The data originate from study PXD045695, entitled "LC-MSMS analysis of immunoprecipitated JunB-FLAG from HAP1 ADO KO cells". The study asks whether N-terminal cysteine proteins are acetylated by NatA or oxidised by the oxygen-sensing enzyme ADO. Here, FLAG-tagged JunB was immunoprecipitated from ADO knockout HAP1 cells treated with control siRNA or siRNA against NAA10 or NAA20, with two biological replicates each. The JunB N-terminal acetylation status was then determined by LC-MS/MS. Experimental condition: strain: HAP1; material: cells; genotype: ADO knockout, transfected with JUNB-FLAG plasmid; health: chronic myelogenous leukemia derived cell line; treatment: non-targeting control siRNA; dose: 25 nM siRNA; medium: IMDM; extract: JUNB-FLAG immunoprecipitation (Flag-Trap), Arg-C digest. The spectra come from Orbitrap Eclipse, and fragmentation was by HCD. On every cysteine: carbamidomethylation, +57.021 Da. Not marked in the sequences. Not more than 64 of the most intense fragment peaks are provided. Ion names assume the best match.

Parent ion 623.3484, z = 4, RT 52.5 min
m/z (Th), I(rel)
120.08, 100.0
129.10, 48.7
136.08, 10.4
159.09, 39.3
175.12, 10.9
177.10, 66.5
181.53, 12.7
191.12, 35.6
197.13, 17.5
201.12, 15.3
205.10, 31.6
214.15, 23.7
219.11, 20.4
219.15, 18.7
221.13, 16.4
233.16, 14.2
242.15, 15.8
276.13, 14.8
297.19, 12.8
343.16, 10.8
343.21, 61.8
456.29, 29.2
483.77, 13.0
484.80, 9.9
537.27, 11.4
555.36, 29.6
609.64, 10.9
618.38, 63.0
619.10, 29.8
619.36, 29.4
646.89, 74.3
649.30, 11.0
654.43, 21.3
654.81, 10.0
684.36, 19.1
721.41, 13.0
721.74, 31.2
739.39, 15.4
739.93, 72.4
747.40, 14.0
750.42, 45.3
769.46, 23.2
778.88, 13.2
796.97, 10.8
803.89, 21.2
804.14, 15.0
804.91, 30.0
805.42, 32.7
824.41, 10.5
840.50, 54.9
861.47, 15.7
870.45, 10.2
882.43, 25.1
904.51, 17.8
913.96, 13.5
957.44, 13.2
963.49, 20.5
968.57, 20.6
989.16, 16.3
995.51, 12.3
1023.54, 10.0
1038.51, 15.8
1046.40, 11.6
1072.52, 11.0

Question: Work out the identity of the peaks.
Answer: 175.12 y1; 343.21 y3; 456.29 y4; 555.36 y5; 654.43 y6; 769.46 y7; 840.50 y8; 484.80 y9 2+; 618.38 y12 2+; 646.89 y13 2+; 739.93 y14 2+; 904.51 y17 2+; 721.41 y20 3+; 750.42 y21 3+; 242.15 b2; 861.47 b16 2+; 537.27 b5-H2O; 882.43 b8-NH3; 995.51 b9-NH3; 214.15 a2; 619.10 precursor-NH3 4+; 201.12 int(LS); 684.36 int(PEKSEI); 159.09 imm W; 721.74 y20 3+ M+1

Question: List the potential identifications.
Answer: {"QLSPEKSEIWGPGLKADVVLPAR": 0.99}